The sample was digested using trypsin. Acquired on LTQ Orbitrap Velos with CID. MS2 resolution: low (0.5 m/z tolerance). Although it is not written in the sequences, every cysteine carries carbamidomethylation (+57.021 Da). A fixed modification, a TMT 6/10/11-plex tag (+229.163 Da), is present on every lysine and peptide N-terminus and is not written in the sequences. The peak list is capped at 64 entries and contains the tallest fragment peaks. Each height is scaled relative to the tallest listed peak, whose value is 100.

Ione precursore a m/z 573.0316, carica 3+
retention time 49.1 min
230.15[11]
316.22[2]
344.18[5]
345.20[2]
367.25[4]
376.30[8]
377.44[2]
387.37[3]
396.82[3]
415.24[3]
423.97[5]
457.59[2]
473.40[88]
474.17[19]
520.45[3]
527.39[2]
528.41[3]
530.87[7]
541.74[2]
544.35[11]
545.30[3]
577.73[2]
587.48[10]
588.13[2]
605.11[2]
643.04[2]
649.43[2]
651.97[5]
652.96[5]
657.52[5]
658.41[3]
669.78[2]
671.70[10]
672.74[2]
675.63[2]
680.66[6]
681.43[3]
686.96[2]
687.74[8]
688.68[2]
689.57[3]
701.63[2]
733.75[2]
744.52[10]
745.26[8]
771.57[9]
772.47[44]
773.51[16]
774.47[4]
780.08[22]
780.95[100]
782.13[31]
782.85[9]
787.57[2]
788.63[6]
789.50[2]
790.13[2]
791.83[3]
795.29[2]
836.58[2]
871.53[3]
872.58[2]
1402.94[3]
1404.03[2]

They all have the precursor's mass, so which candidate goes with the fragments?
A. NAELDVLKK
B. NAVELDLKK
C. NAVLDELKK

Best fit: A

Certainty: almost certain
Peaks accounted for: a1 316.22, b1 344.18, y2 2+ 367.25, y1 376.30, y1 isotope 377.44, b2 415.24, y3 2+ 423.97, y4 2+ 473.40, y5 2+ 530.87, b3 544.35, b3 isotope 545.30, y6 2+ 587.48, y7 2+ 651.97, b4 657.52, b8 2+ 671.70, y8 2+ 687.74, b5 772.47, b5 isotope 773.51, b6 871.53, b6 isotope 872.58